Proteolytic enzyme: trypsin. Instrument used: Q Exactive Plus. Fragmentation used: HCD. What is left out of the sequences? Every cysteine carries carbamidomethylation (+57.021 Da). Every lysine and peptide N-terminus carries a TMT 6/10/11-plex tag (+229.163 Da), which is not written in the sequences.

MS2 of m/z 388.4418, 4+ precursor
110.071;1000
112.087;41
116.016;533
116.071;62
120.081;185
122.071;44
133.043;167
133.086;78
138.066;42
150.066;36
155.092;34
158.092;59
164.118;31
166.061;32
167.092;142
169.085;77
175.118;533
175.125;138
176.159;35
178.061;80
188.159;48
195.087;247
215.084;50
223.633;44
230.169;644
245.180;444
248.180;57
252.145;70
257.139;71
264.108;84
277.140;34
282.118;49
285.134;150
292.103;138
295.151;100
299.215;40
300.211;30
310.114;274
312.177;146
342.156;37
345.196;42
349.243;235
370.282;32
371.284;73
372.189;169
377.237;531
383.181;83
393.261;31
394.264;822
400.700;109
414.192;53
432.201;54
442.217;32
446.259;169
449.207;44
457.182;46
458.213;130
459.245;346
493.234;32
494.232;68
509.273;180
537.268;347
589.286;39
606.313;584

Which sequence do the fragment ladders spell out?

The neutral mass of the precursor (m/z 388.4418, 4+) is 1549.738 Da.

The y ladder begins at 19.018 (water plus a proton) and is read from the C-terminus:
y1 175.118: +156.100 = R
y2 312.177: +137.059 = H
y3 459.245: +147.068 = F
y4 606.313: +147.068 = F
Last y -> MH+ (whole peptide): 944.43 = an unassigned stretch

Series: b; read from: N-terminus; start: a proton (1.007):
b1 377.237: +376.230 = F with the terminal +229.16
b2 537.268: +160.031 = C(+57.02)

b 537.268 plus y 606.313 differs from the neutral mass plus two protons by 408.17 = an unassigned stretch

These steps get as far as FC[gap 408.17]FFHR, leaving the gaps open.

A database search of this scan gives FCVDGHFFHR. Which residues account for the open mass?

VDGH weighs 408.176, for the gap of 408.17.
The peptide's calculated mass is 1549.745 Da.

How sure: 99%
Interpreted peaks: 175.12 y1 | 312.18 y2 | 459.25 y3 | 606.31 y4 | 372.19 y5++ | 400.70 y6++ | 458.21 y7++ | 377.24 b1 | 537.27 b2 | 158.09 y1-NH3 | 295.15 y2-NH3 | 442.22 y3-NH3 | 589.29 y4-NH3 | 449.21 y7-H2O++ | 349.24 a1 | 509.27 a2 | 167.09 internal GH-CO | 195.09 internal GH | 257.14 internal HF-CO | 285.13 internal HF | 310.11 internal DGH | 342.16 internal GHF | 432.20 internal HFF | 457.18 internal DGHF | 110.07 imm H | 112.09 imm R-NH3 | 120.08 imm F | 133.04 imm C(cam) | 230.17 cleaved tag